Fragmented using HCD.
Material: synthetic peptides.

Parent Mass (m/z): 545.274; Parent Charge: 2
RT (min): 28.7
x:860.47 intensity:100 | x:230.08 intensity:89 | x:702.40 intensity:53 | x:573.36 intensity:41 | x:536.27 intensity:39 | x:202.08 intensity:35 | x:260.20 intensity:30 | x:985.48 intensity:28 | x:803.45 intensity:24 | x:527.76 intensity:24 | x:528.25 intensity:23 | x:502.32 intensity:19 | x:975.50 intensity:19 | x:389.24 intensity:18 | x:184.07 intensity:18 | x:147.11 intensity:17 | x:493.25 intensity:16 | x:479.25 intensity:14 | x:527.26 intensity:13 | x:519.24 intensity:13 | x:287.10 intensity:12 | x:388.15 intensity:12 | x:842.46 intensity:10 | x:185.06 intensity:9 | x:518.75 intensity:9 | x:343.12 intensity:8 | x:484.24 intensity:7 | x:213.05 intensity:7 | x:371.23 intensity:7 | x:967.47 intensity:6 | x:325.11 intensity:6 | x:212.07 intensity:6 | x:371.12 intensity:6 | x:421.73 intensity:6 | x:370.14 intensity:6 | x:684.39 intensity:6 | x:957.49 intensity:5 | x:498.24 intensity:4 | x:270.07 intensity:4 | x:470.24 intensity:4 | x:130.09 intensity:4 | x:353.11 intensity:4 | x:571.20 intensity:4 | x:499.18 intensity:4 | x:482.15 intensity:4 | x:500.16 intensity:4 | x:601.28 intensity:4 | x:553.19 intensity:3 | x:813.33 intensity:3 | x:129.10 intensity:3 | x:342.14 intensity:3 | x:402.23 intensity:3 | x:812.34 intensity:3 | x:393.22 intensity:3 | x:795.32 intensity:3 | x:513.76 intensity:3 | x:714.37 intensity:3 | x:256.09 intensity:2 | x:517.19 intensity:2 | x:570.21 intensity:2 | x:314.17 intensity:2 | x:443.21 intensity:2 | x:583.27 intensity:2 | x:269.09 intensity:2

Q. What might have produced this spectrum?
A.
* NDGTEALEIK	99%

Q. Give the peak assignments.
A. 129.10 -> y(1)-H2O, 130.09 -> y(1)-NH3, 147.11 -> y(1), 202.08 -> a(2), 212.07 -> b(2)-H2O, 213.05 -> b(2)-NH3, 230.08 -> b(2), 260.20 -> y(2), 269.09 -> b(3)-H2O, 270.07 -> b(3)-NH3, 287.10 -> b(3), 314.17 -> int. EAL, 370.14 -> b(4)-H2O, 371.12 -> b(4)-NH3, 371.23 -> y(3)-H2O, 388.15 -> b(4), 389.24 -> y(3), 393.22 -> y(7)-H2O++, 402.23 -> y(7)++, 421.73 -> y(8)-H2O++, 443.21 -> int. EALE, 479.25 -> y(9)-H2O++, 499.18 -> b(5)-H2O, 500.16 -> b(5)-NH3, 502.32 -> y(4), 517.19 -> b(5), 536.27 -> p-H2O++, 570.21 -> b(6)-H2O, 571.20 -> b(6)-NH3, 573.36 -> y(5), 684.39 -> y(6)-H2O, 702.40 -> y(6), 803.45 -> y(7), 812.34 -> b(8)-H2O, 813.33 -> b(8)-NH3, 842.46 -> y(8)-H2O, 860.47 -> y(8), 957.49 -> y(9)-H2O, 975.50 -> y(9)

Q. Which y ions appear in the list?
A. y1, y2, y3, y4, y5, y6, y7, y8 and y9.